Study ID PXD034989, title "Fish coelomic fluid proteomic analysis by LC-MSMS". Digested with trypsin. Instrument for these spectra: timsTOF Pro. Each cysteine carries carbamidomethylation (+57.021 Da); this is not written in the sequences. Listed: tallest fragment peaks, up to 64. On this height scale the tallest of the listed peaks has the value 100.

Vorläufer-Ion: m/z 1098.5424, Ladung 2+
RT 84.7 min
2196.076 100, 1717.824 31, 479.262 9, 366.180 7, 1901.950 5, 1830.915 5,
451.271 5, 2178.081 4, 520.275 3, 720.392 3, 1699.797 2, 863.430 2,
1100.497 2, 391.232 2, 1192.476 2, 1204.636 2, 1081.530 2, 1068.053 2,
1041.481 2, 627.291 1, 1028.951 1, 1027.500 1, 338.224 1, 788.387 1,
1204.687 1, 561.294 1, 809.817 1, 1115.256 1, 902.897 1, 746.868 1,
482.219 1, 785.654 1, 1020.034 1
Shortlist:
1. FFALPETGEIDQQTVEIMK (good)
Monoisotopic mass: 2195.0820 Da
Neutral mass: 2195.070 Da
Fragment ions:
2196.076 100 precursor, 1717.824 31 y15, 479.262 9 b4, 366.180 7 b3, 1901.950 5 y17, 1830.915 5 y16,
451.271 5 a4, 2178.081 4 unassigned, 520.275 3 y4, 720.392 3 y6, 1699.797 2 y15-H2O, 863.430 2 b8,
1100.497 2 unassigned, 391.232 2 y3, 1192.476 2 unassigned, 1204.636 2 y10, 1081.530 2 unassigned, 1068.053 2 unassigned,
1041.481 2 unassigned, 627.291 1 unassigned, 1028.951 1 unassigned, 1027.500 1 unassigned, 338.224 1 unassigned, 788.387 1 b7-H2O,
1204.687 1 unassigned, 561.294 1 unassigned, 809.817 1 unassigned, 1115.256 1 unassigned, 902.897 1 unassigned, 746.868 1 unassigned,
482.219 1 unassigned, 785.654 1 unassigned, 1020.034 1 unassigned